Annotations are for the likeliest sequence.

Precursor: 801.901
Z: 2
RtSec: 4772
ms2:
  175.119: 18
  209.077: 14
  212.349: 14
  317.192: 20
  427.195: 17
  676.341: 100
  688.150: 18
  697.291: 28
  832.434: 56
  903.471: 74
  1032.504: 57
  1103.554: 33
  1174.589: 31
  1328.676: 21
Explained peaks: 175.119 = y1 +R, 317.192 = y3 +AA, 676.341 = y6 +PFD, 832.434 = y8 +GV, 903.471 = y9 +A, 1032.504 = y10 +E, 1103.554 = y11 +A, 1174.589 = y12 +A
Possible identities:
1. LPAM(+15.99)AAEAGVPFDAAR - confident
PTMs: oxidation on M4
Calculated mass: 1601.7872 Da
Share of listed intensity explained: 77%
Bond coverage: 8 of 15
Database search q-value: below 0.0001
Species: Chlamydomonas reinhardtii
Observed mass: 1601.787 Da
Residues the ladder does not order: L1-M4, G9-V10, P11-D13

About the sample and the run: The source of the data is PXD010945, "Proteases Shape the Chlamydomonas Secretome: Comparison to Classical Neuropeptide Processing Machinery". In terms of species, the sample is from Chlamydomonas reinhardtii. The sample was digested using trypsin. Data acquired on Orbitrap Fusion.